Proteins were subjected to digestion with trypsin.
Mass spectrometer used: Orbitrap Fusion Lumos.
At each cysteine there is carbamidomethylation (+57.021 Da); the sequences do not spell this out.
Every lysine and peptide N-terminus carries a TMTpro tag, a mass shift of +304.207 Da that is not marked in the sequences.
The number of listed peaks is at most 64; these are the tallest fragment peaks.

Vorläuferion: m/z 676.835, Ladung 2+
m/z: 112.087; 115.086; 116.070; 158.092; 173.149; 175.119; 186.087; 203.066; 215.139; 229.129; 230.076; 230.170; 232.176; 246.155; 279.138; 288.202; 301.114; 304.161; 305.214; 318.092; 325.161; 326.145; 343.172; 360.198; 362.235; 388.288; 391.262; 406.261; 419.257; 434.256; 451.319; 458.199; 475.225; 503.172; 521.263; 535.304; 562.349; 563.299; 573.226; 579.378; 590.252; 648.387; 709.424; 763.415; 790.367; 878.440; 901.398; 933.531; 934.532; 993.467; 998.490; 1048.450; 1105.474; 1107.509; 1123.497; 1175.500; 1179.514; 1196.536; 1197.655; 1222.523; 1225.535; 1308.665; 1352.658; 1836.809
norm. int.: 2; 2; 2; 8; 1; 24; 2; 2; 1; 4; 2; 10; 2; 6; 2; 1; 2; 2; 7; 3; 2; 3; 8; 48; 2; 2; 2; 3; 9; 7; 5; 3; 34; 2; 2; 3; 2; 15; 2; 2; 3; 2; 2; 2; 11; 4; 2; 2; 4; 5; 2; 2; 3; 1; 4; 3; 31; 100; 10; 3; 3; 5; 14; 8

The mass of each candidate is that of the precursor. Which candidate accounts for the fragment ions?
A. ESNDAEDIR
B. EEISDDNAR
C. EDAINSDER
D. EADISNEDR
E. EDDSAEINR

Best fit: B

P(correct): 99%
Identified fragments:
* 175.119 = y1
* 246.155 = y2
* 360.198 = y3
* 475.225 = y4
* 590.252 = y5
* 790.367 = y7
* 434.256 = b1
* 563.299 = b2
* 763.415 = b4
* 878.440 = b5
* 993.467 = b6
* 1107.509 = b7
* 158.092 = y1-NH3
* 229.129 = y2-NH3
* 343.172 = y3-NH3
* 458.199 = y4-NH3
* 573.226 = y5-NH3
* 901.398 = y8-H2O
* 406.261 = a1
* 535.304 = a2
* 648.387 = a3
* 1352.658 = prec
* 186.087 = NA internal
* 203.066 = SD internal
* 230.076 = DN internal
* 301.114 = DNA internal
* 318.092 = SDD internal
* 112.087 = imm(R-NH3)
* 305.214 = tag ion